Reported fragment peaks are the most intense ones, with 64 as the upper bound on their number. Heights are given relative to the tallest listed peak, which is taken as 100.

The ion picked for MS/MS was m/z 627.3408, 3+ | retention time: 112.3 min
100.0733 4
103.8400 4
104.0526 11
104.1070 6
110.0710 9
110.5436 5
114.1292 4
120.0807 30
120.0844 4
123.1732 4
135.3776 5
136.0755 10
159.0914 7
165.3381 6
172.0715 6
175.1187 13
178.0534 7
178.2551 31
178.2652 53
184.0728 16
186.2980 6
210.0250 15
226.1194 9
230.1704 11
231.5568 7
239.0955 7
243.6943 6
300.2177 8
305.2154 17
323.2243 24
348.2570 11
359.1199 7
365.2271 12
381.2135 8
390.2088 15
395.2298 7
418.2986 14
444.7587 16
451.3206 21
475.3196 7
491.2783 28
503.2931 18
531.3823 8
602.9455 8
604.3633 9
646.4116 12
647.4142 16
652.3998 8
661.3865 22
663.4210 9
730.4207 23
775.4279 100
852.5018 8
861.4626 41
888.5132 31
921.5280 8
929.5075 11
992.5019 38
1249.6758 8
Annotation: 104.05 (imm M), 172.07 (int. GN), 175.12 (y1), 305.22 (tag ion), 348.26 (a1), 390.21 (y3), 491.28 (b2), 503.29 (y4), 604.36 (b3), 661.39 (b4), 730.42 (y6), 775.43 (b5), 861.46 (y7), 888.51 (b6), 992.50 (y8)
Peptide: (tmtpro)-ADLGNIMMNLLSQR
Match probability: 0.99
Also possible: none
Chemical formula: C73[13C]7H139N21[15N]2O24S2; Mass error: +1.4 ppm; Explained intensity: 44%; Bond coverage: 10 of 13; Protein's organism: Mus musculus; Neutral mass: 1879.001 Da

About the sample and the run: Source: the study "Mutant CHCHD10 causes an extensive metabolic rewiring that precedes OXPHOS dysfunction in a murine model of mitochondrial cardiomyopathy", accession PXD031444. Source organism: Mus musculus. Protease used: trypsin. Acquisition: HCD on Orbitrap Fusion Lumos.